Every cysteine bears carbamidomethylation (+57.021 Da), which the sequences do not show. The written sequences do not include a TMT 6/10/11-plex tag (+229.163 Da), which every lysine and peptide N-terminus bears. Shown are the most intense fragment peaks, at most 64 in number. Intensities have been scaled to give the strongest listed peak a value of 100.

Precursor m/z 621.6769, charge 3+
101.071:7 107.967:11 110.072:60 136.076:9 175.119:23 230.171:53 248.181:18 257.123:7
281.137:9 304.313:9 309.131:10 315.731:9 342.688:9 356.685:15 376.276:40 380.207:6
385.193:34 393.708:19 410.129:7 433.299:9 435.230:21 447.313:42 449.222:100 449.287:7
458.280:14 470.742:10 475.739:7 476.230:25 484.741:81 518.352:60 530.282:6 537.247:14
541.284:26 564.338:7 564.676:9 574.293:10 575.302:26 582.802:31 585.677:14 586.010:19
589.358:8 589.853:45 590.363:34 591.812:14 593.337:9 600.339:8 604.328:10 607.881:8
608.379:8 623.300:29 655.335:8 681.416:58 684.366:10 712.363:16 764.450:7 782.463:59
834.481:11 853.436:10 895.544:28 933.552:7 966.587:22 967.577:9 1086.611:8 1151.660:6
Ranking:
1. SSGNHGQALTYAAK - near certain, 99%
Modified residues: only the fixed ones; Formula: C75[13C]8H133N21[15N]2O25; Monoisotopic mass: 1862.0052 Da; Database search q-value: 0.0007; From protein: Serine racemase (Srr, Q76EQ0); Position in protein: 83-96; Species: Rattus norvegicus; Order not fixed by the main ion series: S1-N4
Interpreted peaks: 101.071 -> imm. Q | 110.072 -> imm. H | 136.076 -> imm. Y | 230.171 -> whole tag | 257.123 -> int GQA | 309.131 -> int GNH | 356.685 -> b5(2+) | 376.276 -> y1 | 385.193 -> b6(2+) | 447.313 -> y2 | 449.222 -> b7(2+) | 475.739 -> b8-H2O(2+) | 476.230 -> b8-NH3(2+) | 484.741 -> b8(2+) | 518.352 -> y3 | 541.284 -> b9(2+) | 575.302 -> b4 | 582.802 -> b10-H2O(2+) | 591.812 -> b10(2+) | 681.416 -> y4 | 684.366 -> a5 | 712.363 -> b5 | 764.450 -> y5-H2O | 782.463 -> y5 | 895.544 -> y6 | 966.587 -> y7 | 1151.660 -> y9

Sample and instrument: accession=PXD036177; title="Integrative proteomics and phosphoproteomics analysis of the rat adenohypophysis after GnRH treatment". Organism of origin: Rattus norvegicus. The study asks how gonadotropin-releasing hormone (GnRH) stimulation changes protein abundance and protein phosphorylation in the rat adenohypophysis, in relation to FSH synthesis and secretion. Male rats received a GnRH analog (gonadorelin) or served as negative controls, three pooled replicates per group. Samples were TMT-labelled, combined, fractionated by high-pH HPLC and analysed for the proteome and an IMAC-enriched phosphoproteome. Experimental condition: material: adenohypophysis; multiplexed conditions: negative control and GnRH (gonadorelin) treated. Proteins were subjected to digestion with trypsin. The spectra come from Q Exactive HF, and fragmentation was by HCD.